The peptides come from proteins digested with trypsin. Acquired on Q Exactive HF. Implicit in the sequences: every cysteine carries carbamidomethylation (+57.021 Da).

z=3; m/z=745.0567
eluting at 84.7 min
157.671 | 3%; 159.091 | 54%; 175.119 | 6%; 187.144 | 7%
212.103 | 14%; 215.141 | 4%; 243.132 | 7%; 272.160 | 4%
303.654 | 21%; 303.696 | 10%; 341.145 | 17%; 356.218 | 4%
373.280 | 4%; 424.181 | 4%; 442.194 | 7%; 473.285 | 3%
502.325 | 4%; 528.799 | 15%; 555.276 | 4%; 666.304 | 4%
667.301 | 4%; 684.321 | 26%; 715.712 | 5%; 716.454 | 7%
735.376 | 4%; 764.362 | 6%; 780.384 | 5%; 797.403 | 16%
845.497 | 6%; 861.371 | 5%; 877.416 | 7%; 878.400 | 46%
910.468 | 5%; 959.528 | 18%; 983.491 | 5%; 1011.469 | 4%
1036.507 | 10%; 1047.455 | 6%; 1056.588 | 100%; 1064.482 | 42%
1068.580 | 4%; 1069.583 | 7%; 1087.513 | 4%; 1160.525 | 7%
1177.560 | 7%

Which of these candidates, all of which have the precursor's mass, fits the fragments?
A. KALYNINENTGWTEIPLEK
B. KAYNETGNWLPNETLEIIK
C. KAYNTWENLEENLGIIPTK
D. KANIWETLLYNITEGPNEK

B.

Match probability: 99%
Ions assigned: y9 1056.588; immonium W 159.091; b8 878.400; b9 1064.482; internal PNETLE 684.321; b5(2+) 303.654; y8 959.528; internal PNE 341.145; y9(2+) 528.799; internal PN 212.103; y6 716.454; y3(2+) 187.144; internal LE 243.132; internal PNET 442.194; b10-17 1160.525; b10 1177.560; b7 764.362; y7 845.497; b9-17 1047.455; b8-17 861.371; internal TL 215.141; y4 502.325; internal PNETL 555.276; internal LEI 356.218; y3 373.280